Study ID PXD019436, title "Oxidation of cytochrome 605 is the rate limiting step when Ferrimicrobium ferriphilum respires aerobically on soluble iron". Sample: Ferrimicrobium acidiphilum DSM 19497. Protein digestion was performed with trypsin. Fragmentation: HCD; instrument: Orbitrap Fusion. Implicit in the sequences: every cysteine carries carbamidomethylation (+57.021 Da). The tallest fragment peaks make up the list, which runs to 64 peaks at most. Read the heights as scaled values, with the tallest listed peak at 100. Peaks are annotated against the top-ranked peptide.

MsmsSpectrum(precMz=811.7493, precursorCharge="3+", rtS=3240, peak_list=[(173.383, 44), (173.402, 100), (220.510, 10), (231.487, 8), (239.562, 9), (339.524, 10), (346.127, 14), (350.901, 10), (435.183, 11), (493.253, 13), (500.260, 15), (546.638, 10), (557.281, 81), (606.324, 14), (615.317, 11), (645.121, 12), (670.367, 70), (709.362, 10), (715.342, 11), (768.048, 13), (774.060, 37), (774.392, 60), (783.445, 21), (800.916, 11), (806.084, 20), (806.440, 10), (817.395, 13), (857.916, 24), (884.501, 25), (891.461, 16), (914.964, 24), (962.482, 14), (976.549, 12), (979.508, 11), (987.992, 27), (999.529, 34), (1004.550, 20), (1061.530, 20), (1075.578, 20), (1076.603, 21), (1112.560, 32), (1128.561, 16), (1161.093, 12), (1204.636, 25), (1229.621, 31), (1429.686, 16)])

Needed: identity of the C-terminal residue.
Arginine (R)

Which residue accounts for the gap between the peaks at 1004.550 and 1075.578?
The difference is 71.028, which corresponds to alanine (A), residue mass 71.037.

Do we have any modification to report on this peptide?
Yes, as follows: deamidation on Q13.

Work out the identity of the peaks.
500.260 → y4
557.281 → y5 +G
670.367 → y6 +L
783.445 → y7 +L
884.501 → y8 +T
999.529 → y9 +D
1128.561 → y10 +Q[Deamidated]
1229.621 → y11 +T
615.317 → y11²⁺
1429.686 → y13 +AE
715.342 → y13²⁺
857.916 → y16²⁺ +DGL
987.992 → y18²⁺ +FL
1061.530 → y19²⁺ +F
774.060 → y21³⁺ +PT
606.324 → b5
891.461 → b8 +LDG
1004.550 → b9 +L
1075.578 → b10 +A
1204.636 → b11 +E
976.549 → a9
806.084 → precursor-NH3³⁺
346.127 → TQ[Deamidated]D internal
774.392 → y21³⁺ 13C

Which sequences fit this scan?
#1 IPTFFLDGLAETQ[Deamidated]DTLLGTSHR	99%